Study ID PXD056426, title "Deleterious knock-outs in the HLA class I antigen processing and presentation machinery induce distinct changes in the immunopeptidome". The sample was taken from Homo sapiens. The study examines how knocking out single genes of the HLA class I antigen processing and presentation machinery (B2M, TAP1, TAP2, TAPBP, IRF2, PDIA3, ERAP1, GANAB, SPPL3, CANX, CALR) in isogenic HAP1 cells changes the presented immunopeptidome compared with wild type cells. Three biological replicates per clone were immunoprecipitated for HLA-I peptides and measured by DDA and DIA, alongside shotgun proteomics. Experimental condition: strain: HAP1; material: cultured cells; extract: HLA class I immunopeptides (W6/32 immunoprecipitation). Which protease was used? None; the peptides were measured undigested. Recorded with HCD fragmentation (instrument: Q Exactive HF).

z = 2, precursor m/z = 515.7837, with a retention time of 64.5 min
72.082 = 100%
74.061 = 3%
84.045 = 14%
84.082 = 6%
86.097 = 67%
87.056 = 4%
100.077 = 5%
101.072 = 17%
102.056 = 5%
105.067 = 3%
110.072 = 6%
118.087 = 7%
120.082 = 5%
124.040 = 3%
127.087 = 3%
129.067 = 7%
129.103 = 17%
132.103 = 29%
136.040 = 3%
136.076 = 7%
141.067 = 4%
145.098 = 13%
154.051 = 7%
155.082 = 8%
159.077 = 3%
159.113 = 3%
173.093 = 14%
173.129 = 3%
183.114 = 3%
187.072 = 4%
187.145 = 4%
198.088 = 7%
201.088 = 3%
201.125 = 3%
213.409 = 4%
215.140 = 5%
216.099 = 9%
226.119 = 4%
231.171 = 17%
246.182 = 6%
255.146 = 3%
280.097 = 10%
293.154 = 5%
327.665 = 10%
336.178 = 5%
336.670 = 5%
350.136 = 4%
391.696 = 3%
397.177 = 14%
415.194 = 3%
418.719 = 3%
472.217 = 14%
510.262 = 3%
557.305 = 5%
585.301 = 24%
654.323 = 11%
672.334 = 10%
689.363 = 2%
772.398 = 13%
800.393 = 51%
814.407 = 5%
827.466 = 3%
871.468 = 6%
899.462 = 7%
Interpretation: REEGLSQVL
How sure: 0.99
Modifications: none; Monoisotopic mass: 1029.5455 Da; Cleavages seen: 6 of 8; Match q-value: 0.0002; Observed mass: 1029.553 Da; Residues the ladder does not order: R1-E3
Assigned peaks: y1 (132.103), y2 (231.171), b3 (415.194), b4 (472.217), b5 (585.301), b5++ (293.154), b6 (672.334), b6++ (336.670), b7 (800.393), b8 (899.462), b6-H2O (654.323), b6-H2O++ (327.665), b7-H2O++ (391.696), a5 (557.305), a7 (772.398), a8 (871.468), internal EG-CO (159.077), internal LS-CO (173.129), internal LS-H2O (183.114), internal EG (187.072), internal SQ-H2O (198.088), internal LS (201.125), internal SQ (216.099), imm. V (72.082), imm. E-H2O (84.045), imm. L/I (86.097), imm. Q (101.072), imm. E (102.056)